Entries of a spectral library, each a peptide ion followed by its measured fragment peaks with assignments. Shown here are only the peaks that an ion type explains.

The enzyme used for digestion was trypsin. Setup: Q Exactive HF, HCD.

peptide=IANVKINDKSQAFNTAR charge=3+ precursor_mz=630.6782
peak(157.1336, 151) [a2]
peak(175.1192, 475) [y1]
peak(185.1287, 263) [b2]
peak(186.0876, 222) [int AN]
peak(186.1241, 224) [int NV-CO]
peak(200.1031, 438) [int QA]
peak(200.1393, 247) [int IN-CO]
peak(214.1190, 208) [int NV]
peak(216.0982, 85) [int SQ]
peak(228.1349, 204) [int IN]
peak(228.1713, 143) [int VK]
peak(244.1292, 173) [int DK]
peak(271.1770, 305) [a3]
peak(285.1561, 153) [int ANV]
peak(299.1717, 543) [b3]
peak(608.3162, 651) [y5]
peak(626.3084, 177) [y11^2]
peak(679.3520, 827) [y6]
peak(682.8557, 162) [y12^2]
peak(683.3562, 222) [y12^2 iso1]
peak(738.3787, 82) [y13-NH3^2]
peak(746.8966, 538) [y13^2]
peak(790.3875, 231) [y7-NH3]
peak(796.4324, 191) [y14^2]
peak(807.4100, 401) [y7]
peak(853.4534, 220) [y15^2]
peak(880.4651, 181) [y16-NH3^2]
peak(888.9695, 188) [y16^2]
peak(894.4459, 999) [y8]
peak(1022.5336, 150) [y9]
peak(1251.6119, 212) [y11]
peak(1364.7001, 146) [y12]
Reliability: 0.99

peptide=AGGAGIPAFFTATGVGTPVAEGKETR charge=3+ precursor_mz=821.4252
peak(169.0970, 242) [int PA]
peak(175.1192, 120) [y1]
peak(186.0873, 186) [b3]
peak(197.1286, 201) [int PV]
peak(229.1303, 120) [a4]
peak(243.1084, 253) [int GGAG]
peak(257.1245, 156) [b4]
peak(276.1674, 246) [y2]
peak(286.1517, 388) [a5]
peak(314.1464, 962) [b5]
peak(316.1661, 466) [int PAF]
peak(399.2362, 999) [a6]
peak(409.2158, 198) [b6-H2O]
peak(427.2310, 197) [b6]
peak(590.3267, 212) [y5]
peak(635.3196, 174) [int PAFFTA]
peak(719.3680, 228) [y6]
peak(787.4130, 150) [y16^2]
peak(790.4066, 341) [y7]
peak(986.5281, 770) [y9]
peak(1018.5236, 355) [y20^2]
peak(1144.5983, 690) [y11]
peak(1243.6625, 259) [y12]
peak(1300.6846, 661) [y13]
peak(1401.7449, 521) [y14]
peak(1472.7784, 447) [y15]
peak(1720.8905, 130) [y17]
Reliability: 0.99